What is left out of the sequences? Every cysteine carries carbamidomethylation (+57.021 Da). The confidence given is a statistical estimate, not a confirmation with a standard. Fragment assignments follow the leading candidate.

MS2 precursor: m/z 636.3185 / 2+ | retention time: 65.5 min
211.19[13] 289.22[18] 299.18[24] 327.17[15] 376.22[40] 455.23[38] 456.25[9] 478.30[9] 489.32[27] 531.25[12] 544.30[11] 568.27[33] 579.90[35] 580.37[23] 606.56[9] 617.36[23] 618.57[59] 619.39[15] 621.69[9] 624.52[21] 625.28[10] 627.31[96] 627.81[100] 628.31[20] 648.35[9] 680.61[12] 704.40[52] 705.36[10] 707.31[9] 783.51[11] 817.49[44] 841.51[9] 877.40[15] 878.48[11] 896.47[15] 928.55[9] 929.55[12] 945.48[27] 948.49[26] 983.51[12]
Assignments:
y2 +NR: 289.22
y3 +S: 376.22
y4 +L: 489.32
y5 +Q: 617.36
y6 +S: 704.40
y7 +L: 817.49
y8 +Q: 945.48
b2 +YY: 327.17
b3 +Q: 455.23
b4 +L: 568.27
b6 +SQ: 783.51
b7 +L: 896.47
b8 +S: 983.51
y8-NH3: 928.55
a2: 299.18
p-H2O 2+: 627.81
b3 13C: 456.25
y6 13C: 705.36
Ranking:
1. YYQLSQLSNR [near certain, 99%]
Mass error: -6.4 ppm; Share of listed intensity explained: 53%; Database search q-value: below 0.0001; Protein: COP9 signalosome complex subunit 4 (AB1Y20_003869, A0AB34J5X1); Protein positions: 203-212; Residues the ladder does not order: N9-R10

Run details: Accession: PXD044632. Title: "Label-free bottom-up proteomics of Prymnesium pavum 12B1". The biological material was derived from Prymnesium parvum. Conditions of this sample: strain: 12B1; material: lyophilized cell pellet; extract: tryptic peptides (urea/SDS lysate). Proteins were digested with trypsin. MS2 spectra: CID, acquired on Orbitrap Fusion. Fragment tolerance: 0.5 m/z.